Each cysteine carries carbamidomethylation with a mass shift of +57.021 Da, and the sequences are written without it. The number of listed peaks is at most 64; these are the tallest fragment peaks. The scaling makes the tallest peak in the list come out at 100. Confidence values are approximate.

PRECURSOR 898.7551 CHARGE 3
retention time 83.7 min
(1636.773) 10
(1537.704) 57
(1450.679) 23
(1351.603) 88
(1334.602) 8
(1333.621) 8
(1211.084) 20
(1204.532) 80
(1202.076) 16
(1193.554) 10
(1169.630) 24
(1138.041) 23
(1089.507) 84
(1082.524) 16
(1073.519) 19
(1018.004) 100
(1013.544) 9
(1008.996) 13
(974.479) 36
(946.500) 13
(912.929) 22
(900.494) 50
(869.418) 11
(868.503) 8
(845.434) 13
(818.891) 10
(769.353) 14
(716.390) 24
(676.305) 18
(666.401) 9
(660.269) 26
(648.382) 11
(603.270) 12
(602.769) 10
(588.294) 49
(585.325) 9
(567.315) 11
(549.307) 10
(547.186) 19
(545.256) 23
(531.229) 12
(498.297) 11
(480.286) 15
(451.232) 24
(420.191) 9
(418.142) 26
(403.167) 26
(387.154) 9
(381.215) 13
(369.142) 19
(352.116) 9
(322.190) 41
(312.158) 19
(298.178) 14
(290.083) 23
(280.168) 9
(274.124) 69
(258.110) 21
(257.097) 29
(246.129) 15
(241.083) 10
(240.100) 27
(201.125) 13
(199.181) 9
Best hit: LCEQEPLSTVSVFN[Deamidated]DEEKHEFR, 0.99
Monoisotopic mass: 2693.2279 Da
Bonds covered: 18 of 21
Observed mass: 2693.243 Da
Explained peaks: internal-LS at 201.13; internal-EQ-H2O at 240.10; a2 at 246.13; internal-EQ at 258.11; b2 at 274.12; internal-PLS-H2O at 280.17; internal-CE at 290.08; internal-PLS at 298.18; y2 at 322.19; internal-EQE-H2O at 369.14; internal-EQE at 387.15; b3 at 403.17; internal-CEQ at 418.14; y3 at 451.23; internal-PLSTV at 498.30; b4 at 531.23; y8++ at 545.26; internal-CEQE at 547.19; y4 at 588.29; y9++ at 602.77; y9++ 13C at 603.27; b5 at 660.27; y10++ at 676.31; y5 at 716.39; y12++ at 769.35; y13++ at 818.89; y6 at 845.43; y14++ at 869.42; y15++ at 912.93; y7 at 974.48; y17-H2O++ at 1009.00; y17++ at 1018.00; y18-H2O++ at 1073.52; y18++ at 1082.52; y8 at 1089.51; y19-NH3++ at 1138.04; y20-H2O++ at 1202.08; y9 at 1204.53; y20++ at 1211.08; y10 at 1351.60; y11 at 1450.68; y12 at 1537.70; y13 at 1636.77

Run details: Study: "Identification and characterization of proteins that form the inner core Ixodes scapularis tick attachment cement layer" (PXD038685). Organisms in this study: Ixodes scapularis and Oryctolagus cuniculus. Conditions of this sample: extract: urea protein extract, trypsin digest. Digestion protease: trypsin. Which instrument? Q Exactive HF.